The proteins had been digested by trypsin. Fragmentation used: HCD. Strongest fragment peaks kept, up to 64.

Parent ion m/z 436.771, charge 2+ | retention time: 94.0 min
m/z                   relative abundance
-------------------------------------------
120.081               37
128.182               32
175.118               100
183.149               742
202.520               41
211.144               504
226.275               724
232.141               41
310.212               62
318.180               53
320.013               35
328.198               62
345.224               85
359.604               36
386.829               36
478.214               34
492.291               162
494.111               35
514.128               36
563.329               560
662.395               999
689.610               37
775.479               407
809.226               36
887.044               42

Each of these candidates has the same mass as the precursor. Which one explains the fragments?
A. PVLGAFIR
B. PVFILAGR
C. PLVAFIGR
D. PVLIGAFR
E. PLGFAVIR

Answer: C, PLVAFIGR. Matches among the b and y ions: 4 for A, 3 for B, 9 for C, 4 for D and 4 for E.

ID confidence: high, 99%
Explained peaks: immonium F 120.08, y1 175.12, a2 183.15, b2 211.14, y2 232.14, b3 310.21, int(VAF) 318.18, y3-NH3 328.20, y3 345.22, y4 492.29, y5 563.33, y6 662.40, y7 775.48